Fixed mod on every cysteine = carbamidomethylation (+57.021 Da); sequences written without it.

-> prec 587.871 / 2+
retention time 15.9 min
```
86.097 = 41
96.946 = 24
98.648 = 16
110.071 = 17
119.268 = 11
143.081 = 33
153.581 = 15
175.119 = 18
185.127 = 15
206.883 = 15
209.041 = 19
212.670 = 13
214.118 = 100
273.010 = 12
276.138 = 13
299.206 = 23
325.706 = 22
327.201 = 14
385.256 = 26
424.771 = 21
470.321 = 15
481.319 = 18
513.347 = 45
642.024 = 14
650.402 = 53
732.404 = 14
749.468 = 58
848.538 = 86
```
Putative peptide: AAAIVVHKPLR
Estimated probability: 99%
Modifications: none
Calculated mass: 1173.7346 Da
Share of listed intensity explained: 76%
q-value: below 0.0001
Organism: Nitrospira moscoviensis
Observed mass: 1173.727 Da
Order not fixed by the main ion series: P9-L10
Assignments:
- b3, 214.118
- y7, 848.538
- y6, 749.468
- y5, 650.402
- y4, 513.347
- imm(L/I), 86.097
- b2, 143.081
- y3, 385.256
- a4, 299.206
- y5 2+, 325.706
- y7 2+, 424.771
- y8 2+, 481.319
- y1, 175.119
- imm(H), 110.071
- int AI, 185.127
- b4, 327.201

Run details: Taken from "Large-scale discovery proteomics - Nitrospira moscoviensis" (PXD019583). organism=Nitrospira moscoviensis. Recorded for this sample: run type: fraction series; strain: M-1; genome: NZ_CP011801.1; material: cells; medium: NOB mineral salts medium with nitrite; setting: membrane bioreactor, steady state; extract: soluble protein fraction, high pH reversed-phase fractionated; fraction: high pH fraction 6. The digesting enzyme was trypsin. The peptides were measured on Q Exactive.